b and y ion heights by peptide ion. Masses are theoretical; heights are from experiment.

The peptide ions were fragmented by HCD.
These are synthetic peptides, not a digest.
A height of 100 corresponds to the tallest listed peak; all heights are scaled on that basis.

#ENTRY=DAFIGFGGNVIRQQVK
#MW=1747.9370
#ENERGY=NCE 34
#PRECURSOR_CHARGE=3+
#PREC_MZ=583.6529
                   mz    relative abundance                   ion
=================================================================
               651.87                   100               y(12)^2
               334.14                    35                  b(3)
               708.41                    31               y(13)^2
               549.82                    21               y(10)^2
               187.07                    20                  b(2)
               623.36                    18               y(11)^2
               147.11                    15                  y(1)
               246.18                     7                  y(2)
               658.40                     6                  y(5)
               781.94                     6               y(14)^2
               771.48                     5                  y(6)
               521.31                     4                y(9)^2
              1098.64                     4                 y(10)
               447.22                     2                  b(4)
               502.30                     2                  y(4)
               504.25                     2                  b(5)
               870.55                     2                  y(7)
              1041.62                     2                  y(9)
               492.80                     1                y(8)^2
               984.59                     1                  y(8)
//

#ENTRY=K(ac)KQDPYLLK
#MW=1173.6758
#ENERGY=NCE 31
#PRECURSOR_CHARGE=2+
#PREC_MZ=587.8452
                   mz    relative abundance                   ion
=================================================================
               633.40                   100                  y(5)
               542.29                    64                  b(4)
               299.21                    44                  b(2)
               260.20                    42                  y(2)
               876.48                    41                  y(7)
               915.49                    41                  b(7)
               147.11                    39                  y(1)
               802.41                    33                  b(6)
              1004.58                    17                  y(8)
               373.28                    16                  y(3)
               748.42                    16                  y(6)
              1028.58                    16                  b(8)
               427.27                    15                  b(3)
               458.25                    11                b(7)^2
               502.79                    11                y(8)^2
               401.71                     8                b(6)^2
               536.34                     4                  y(4)
               639.35                     4                  b(5)
               320.18                     3                b(5)^2
               514.79                     2                b(8)^2
//

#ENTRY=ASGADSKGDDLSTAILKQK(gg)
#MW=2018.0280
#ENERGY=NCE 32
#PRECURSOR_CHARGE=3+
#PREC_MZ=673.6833
                   mz    relative abundance                   ion
=================================================================
               630.39                   100                  y(4)
               517.31                    72                  y(3)
               743.48                    62                  y(5)
               904.36                    55                 b(10)
               814.51                    45                  y(6)
               389.21                    34                  y(2)
               674.31                    26                  b(8)
               159.08                    21                  b(2)
               261.16                    20                  y(1)
              1017.45                    20                 b(11)
               915.56                    19                  y(7)
               131.08                    17                y(1)^2
              1002.59                    14                  y(8)
              1276.57                    14                 b(14)
               509.23                    13               b(11)^2
              1104.48                    12                 b(12)
               930.99                    11               y(17)^2
               287.14                     9                  b(4)
               452.69                     9               b(10)^2
               216.10                     7                  b(3)
               402.16                     7                  b(5)
               617.29                     7                  b(7)
               552.74                     6               b(12)^2
               789.34                     6                  b(9)
               879.95                     6               b(18)^2
               372.24                     5                y(5)^2
               809.44                     4               y(14)^2
               866.96                     4               y(15)^2
               902.48                     4               y(16)^2
               974.50                     4               y(18)^2
              1205.53                     4                 b(13)
//

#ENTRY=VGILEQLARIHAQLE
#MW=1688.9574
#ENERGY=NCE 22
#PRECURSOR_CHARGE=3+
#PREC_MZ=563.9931
                   mz    relative abundance                   ion
=================================================================
               710.90                   100               y(12)^2
               795.95                    93               y(14)^2
               654.36                    46               y(11)^2
               767.44                    37               y(13)^2
               715.42                    33               b(13)^2
               771.96                    29               b(14)^2
               270.18                    24                  b(3)
               148.06                    22                  y(1)
               512.31                    21                  b(5)
               157.10                    16                  b(2)
               261.14                    14                  y(2)
               589.84                     9               y(10)^2
               383.27                     6                  b(4)
               460.24                     3                  y(4)
               469.26                     3                y(8)^2
               615.87                     3               b(11)^2
               651.39                     3               b(12)^2
               389.20                     2                  y(3)
               525.81                     2                y(9)^2
               597.30                     2                  y(5)
               490.80                     1                b(9)^2
//

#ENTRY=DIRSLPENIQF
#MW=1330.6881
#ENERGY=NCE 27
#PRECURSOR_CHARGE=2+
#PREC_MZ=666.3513
                   mz    relative abundance                   ion
=================================================================
               925.47                   100                  b(8)
              1038.56                    88                  b(9)
               585.34                    84                  b(5)
               294.14                    55                  y(2)
               463.24                    55                b(8)^2
               519.78                    53                b(9)^2
               811.43                    25                  b(7)
               166.09                    24                  y(1)
               747.37                    23                  y(6)
              1166.62                     9                 b(10)
               385.22                     6                  b(3)
               406.22                     6                b(7)^2
               583.81                     6               b(10)^2
               229.12                     5                  b(2)
               407.23                     5                  y(3)
               341.70                     4                b(6)^2
               472.25                     4                  b(4)
               682.39                     2                  b(6)
              1103.58                     2                  y(9)
               521.27                     1                  y(4)
               860.45                     1                  y(7)
//